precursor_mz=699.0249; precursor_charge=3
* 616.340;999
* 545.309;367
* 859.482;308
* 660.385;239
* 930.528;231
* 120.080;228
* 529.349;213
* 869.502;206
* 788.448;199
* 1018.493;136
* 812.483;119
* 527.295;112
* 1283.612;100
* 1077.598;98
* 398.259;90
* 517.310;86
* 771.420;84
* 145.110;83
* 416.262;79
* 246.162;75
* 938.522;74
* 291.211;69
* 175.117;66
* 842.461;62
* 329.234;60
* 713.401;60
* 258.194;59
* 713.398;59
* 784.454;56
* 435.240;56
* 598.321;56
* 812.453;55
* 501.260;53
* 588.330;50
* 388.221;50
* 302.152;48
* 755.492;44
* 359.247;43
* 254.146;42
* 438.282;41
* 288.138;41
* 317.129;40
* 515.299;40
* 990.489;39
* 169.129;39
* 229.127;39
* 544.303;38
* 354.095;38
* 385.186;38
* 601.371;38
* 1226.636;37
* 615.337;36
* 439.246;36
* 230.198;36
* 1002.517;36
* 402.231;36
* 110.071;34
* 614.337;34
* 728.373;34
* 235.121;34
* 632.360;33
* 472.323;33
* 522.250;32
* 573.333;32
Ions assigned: immonium F (120.080), tag ion (145.110), y1 (175.117), y2-NH3 (229.127), a1 (230.198), b1 (258.194), internal MGL (302.152), internal QMG (317.129), b2 (329.234), internal GC(+45.99)F (354.095), y3 (359.247), b3-H2O (398.259), b3 (416.262), y4 (472.323), a4 (517.310), b4-H2O (527.295), y5 (529.349), b4 (545.309), b5-H2O (598.321), b5 (616.340), y6 (660.385), b6 (713.398), y7-NH3 (771.420), y7 (788.448), b7 (812.453), y8-NH3 (842.461), y8 (859.482), b8 (869.502), y9 (930.528), a9 (990.489), b9 (1018.493), y10 (1077.598), y12 (1283.612)
Best hit: (+144.10)-IASEAPVGC(+45.99)FAAQMGLIAR
Confidence: 99%
Elemental formula: C88[13C]3H151N24[15N]O25S3; Monoisotopic mass: 2094.0546 Da; Cleavages seen: 17 of 18; Measured neutral mass: 2094.053 Da

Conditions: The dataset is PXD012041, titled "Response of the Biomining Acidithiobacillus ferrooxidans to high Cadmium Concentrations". Organism: Acidithiobacillus ferrooxidans ATCC 53993. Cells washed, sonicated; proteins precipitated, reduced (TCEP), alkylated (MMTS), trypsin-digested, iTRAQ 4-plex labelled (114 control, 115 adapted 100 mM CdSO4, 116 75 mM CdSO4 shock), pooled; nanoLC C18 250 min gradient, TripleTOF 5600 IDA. Conditions of this sample: strain: ATCC 53993; material: cells; itraq mix: control (114), adapted to 100 mM CdSO4 (115), 60 min shock in 75 mM CdSO4 (116). Digestion was done with trypsin. Mass spectrometer: TripleTOF 5600.